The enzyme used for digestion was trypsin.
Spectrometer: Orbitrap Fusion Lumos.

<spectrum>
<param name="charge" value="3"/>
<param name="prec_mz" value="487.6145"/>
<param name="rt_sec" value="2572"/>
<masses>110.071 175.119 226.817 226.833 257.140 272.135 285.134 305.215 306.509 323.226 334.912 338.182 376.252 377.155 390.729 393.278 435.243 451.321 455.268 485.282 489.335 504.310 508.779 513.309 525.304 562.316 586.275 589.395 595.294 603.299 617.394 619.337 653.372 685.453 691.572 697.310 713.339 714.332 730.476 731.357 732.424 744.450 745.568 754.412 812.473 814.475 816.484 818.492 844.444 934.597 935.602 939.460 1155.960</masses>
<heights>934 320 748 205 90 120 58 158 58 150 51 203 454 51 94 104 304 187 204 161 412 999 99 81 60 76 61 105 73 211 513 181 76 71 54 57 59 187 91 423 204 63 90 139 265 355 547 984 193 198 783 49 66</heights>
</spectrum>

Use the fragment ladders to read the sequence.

From precursor m/z 487.6145 and charge 3+, the neutral mass comes to 1459.822 Da.

In the y series, reading runs from the C-terminus and begins at water plus a proton (19.018):
y1 175.119: +156.101 = R
y2 338.182: +163.063 = Y
y4 603.299: +265.117 = tentatively H + Q, order unknown
y5 731.357: +128.058 = Q
y6 844.444: +113.087 = L/I
From: last y ion; to: whole peptide (MH+); difference: 616.38 = an open gap

Take a proton (1.007) as the start and read the b series from the N-terminus:
b1 376.252: +375.245 = A with the terminal +304.21
b2 504.310: +128.058 = Q
b3 617.394: +113.084 = L/I
b4 730.476: +113.082 = L/I

Sequence with mass gaps: [TMTpro]-AQLLQ[gap 265.117]YR. L = Leu or Ile.

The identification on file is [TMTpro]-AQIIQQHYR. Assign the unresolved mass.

- QH: calculated 265.117, observed 265.117
Peptide mass: 1459.822 Da (calculated).

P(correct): 99%
What each peak is: 175.119 y(1), 338.182 y(2), 603.299 y(4), 731.357 y(5), 844.444 y(6), 376.252 b(1), 504.310 b(2), 617.394 b(3), 730.476 b(4), 586.275 y(4)-17, 714.332 y(5)-17, 589.395 a(3), 110.071 Imm-H, 305.215 cleaved tag